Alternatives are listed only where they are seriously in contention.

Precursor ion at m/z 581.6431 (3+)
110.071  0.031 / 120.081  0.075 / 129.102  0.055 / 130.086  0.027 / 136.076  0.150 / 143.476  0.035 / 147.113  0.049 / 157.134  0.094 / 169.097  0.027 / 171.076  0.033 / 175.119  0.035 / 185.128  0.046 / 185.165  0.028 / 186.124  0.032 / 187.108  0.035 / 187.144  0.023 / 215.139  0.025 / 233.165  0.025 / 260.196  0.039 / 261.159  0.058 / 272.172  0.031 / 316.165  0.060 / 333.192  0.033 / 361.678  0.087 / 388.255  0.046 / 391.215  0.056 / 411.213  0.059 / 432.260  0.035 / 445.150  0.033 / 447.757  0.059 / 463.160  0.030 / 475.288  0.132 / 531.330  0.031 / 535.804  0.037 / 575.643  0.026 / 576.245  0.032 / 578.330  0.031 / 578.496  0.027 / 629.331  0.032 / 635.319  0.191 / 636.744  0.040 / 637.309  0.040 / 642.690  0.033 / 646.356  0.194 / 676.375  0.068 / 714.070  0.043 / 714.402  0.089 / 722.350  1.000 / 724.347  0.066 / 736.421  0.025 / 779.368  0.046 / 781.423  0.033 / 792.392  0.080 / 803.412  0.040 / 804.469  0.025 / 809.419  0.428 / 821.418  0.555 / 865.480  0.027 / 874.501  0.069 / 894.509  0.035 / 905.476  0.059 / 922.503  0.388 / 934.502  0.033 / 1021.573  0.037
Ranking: {"FK[Carbamidomethyl]VVDYLVSC[Carbamidomethyl]SGALK": "tentative, 60%", "[Carbamidomethyl]-FKVVDYLVSC[Carbamidomethyl]SGALK": "speculative, 15%"}
Same sequence; the site is what is uncertain.
Ions assigned (top candidate): y7 = 722.350; y8 = 821.418; b6 = 809.419; b7 = 922.503; b5 = 646.356; y6 = 635.319; immonium Y = 136.076; y5 = 475.288; internal AL-CO = 157.134; y7^2 = 361.678; b6-NH3 = 792.392; immonium F = 120.081; b2-NH3 = 316.165; b7-NH3 = 905.476; y8^2 = 411.213; y1-H2O = 129.102; y1 = 147.113; internal AL = 185.128; y4 = 388.255; y8-H2O = 803.412; y2 = 260.196; b8 = 1021.573; a7 = 894.509; b3 = 432.260; internal VS = 187.108; y9 = 934.502; b2 = 333.192; a6 = 781.423; b5-NH3 = 629.331; b4 = 531.330; internal VS-H2O = 169.097; y1-NH3 = 130.086; prec-H2O^3 = 575.643

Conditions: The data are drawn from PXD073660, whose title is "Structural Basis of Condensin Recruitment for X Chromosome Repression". The sample comes from Caenorhabditis elegans. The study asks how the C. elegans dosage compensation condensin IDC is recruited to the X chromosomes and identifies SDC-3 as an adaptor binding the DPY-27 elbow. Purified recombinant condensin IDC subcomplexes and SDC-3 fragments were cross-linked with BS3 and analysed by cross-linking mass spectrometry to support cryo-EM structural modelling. Conditions of this sample: treatment: BS3 cross-linking; dose: 0.5 mM BS3; extract: in-gel trypsin digest of cross-linked bands. Peptides were generated by digestion with trypsin. Which instrument? Orbitrap Ascend.